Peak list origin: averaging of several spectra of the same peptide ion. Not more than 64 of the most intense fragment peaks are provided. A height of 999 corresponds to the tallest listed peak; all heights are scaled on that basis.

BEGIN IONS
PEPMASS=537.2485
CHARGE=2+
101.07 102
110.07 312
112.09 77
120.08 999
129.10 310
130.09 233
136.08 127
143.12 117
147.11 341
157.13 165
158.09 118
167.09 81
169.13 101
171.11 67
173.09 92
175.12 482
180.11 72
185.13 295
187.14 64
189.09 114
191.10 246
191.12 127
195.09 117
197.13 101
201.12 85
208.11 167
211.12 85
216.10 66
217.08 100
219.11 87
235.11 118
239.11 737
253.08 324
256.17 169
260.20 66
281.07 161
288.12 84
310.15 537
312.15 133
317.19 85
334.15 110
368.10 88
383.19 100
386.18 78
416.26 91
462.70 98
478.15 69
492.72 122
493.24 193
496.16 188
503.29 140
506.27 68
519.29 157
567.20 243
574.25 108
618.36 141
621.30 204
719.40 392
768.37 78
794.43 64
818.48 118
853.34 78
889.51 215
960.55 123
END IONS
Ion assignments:
immonium H 110.07
immonium F 120.08
y2-H2O 173.09
y2 191.10
a2 211.12
b2 239.11
y3-H2O 288.12
b3 310.15
internal PVD 312.15
internal APVD 383.19
b5 506.27
internal PVDFD 574.25
b6 621.30
b7 768.37
Top candidate: THAPVDFDTA (very high)
Monoisotopic mass: 1072.4825 Da
Explained intensity: 34%
Species: Escherichia coli
Order taken from the database: T1-H2, P4-V5, T9-A10

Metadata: The sample analysed here came from Escherichia coli. Fragmented by HCD.